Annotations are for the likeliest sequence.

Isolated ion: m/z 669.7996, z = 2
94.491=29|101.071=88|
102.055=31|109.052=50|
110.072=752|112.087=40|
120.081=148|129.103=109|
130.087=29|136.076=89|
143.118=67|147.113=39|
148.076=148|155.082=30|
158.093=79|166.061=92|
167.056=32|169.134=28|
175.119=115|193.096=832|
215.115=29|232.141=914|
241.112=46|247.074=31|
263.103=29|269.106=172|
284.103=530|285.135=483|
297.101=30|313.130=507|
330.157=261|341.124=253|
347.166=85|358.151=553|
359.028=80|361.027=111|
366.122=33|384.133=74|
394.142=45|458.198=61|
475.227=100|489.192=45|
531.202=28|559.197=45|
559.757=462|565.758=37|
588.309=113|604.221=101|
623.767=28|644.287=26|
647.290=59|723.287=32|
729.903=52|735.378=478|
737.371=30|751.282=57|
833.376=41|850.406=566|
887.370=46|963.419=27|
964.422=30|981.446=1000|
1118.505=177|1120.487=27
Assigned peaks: 175.119 (y1 +R), 232.141 (y2 +G), 347.166 (y3 +D), 475.227 (y4 +Q), 588.309 (y5 +L), 735.378 (y6 +F), 850.406 (y7 +D), 981.446 (y8 +M), 1118.505 (y9 +H), 559.757 (y9^2), 358.151 (b2 +(+57.02)-YH), 489.192 (b3 +M), 604.221 (b4 +D), 751.282 (b5 +F), 158.093 (y1-NH3), 215.115 (y2-NH3), 458.198 (y4-NH3), 833.376 (y7-NH3), 964.422 (y8-NH3), 193.096 (a1), 330.157 (a2), 723.287 (a5), 241.112 (int(HM-CO)), 247.074 (int(MD)), 263.103 (int(DF)), 269.106 (int(HM)), 384.133 (int(HMD)), 394.142 (int(MDF)), 531.202 (int(HMDF)), 101.071 (immonium Q), 110.072 (immonium H), 112.087 (immonium R-NH3), 120.081 (immonium F), 136.076 (immonium Y)
Best hit: (+57.02)-YHMDFLQDGR (0.85); another sequence or form (0.15)
Theoretical neutral mass: 1337.5823 Da | Error: +1.8 ppm | Share of listed intensity explained: 71% | Precursor neutral mass: 1337.585 Da

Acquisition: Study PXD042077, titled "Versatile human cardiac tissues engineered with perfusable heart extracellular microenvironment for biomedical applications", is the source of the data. The origin of the sample is Sus scrofa domesticus. The sample: material: decellularized heart extracellular matrix hydrogel. For digestion, trypsin was used. Acquisition details: instrument Q Exactive HF, fragmentation HCD.